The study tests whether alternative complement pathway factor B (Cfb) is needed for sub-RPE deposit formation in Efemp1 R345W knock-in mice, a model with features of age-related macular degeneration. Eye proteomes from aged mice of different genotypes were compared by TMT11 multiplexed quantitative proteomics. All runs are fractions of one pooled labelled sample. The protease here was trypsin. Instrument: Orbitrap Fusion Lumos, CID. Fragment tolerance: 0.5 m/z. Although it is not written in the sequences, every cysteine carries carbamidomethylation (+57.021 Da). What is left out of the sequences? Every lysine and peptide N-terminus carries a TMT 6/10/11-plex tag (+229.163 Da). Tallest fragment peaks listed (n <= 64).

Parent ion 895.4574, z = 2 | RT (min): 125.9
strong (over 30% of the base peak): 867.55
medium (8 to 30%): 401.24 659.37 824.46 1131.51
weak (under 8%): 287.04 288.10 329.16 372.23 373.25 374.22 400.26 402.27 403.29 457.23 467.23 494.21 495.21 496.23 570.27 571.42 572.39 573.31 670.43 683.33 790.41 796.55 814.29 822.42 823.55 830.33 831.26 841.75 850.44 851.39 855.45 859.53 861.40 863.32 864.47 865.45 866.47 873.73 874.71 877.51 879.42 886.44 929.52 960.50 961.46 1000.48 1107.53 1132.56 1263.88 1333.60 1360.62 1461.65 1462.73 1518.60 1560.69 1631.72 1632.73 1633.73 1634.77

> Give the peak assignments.
400.26 -> y3, 457.23 -> y4, 683.33 -> y6, 830.33 -> y7, 929.52 -> y8, 1000.48 -> y9, 1131.51 -> y10, 1360.62 -> y13, 1461.65 -> y14, 329.16 -> b1, 659.37 -> b5, 790.41 -> b6, 861.40 -> b7, 960.50 -> b8, 1107.53 -> b9, 1333.60 -> b11, 886.44 -> parent-H2O 2+, 831.26 -> y7 iso1, 961.46 -> b8 iso1, 1132.56 -> y10 iso1, 1462.73 -> y14 iso1

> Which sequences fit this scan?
{"VTGGDMAVFPEGQPR": "high"}

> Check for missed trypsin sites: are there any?
Count: 0.

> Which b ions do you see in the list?
b1, b5, b6, b7, b8, b9 and b11.

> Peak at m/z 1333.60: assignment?
m/z 1333.60, ion b11, the first 11 residues (VTGGDMAVFPE), charge 1+.

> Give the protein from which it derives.
Papilin (Papln, Q9EPX2), residues 989 to 1003.